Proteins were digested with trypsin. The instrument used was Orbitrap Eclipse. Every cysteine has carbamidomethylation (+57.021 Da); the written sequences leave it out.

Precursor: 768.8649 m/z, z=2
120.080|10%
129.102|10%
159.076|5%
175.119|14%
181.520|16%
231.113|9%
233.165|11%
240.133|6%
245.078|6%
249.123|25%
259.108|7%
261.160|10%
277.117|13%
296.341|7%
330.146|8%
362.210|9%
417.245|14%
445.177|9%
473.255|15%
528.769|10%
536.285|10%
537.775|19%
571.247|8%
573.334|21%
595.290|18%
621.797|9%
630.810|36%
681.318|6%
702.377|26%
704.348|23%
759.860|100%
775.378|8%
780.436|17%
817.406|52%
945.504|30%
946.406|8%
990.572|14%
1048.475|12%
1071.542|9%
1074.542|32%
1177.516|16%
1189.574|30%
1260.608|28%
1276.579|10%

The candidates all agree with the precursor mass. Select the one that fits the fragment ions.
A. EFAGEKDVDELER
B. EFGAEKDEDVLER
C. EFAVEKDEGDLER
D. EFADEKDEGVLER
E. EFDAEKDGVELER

D

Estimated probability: 0.99
Interpreted peaks: 120.080 immonium F, 175.119 y1, 245.078 internal DE, 249.123 a2, 259.108 b2-H2O, 277.117 b2, 330.146 b3-H2O, 417.245 y3, 445.177 b4-H2O, 473.255 y8++, 528.769 y9-H2O++, 537.775 y9++, 573.334 y5, 595.290 y10++, 621.797 y11-H2O++, 630.810 y11++, 702.377 y6, 704.348 y12++, 759.860 parent-H2O++, 817.406 y7, 945.504 y8, 1074.542 y9, 1189.574 y10, 1260.608 y11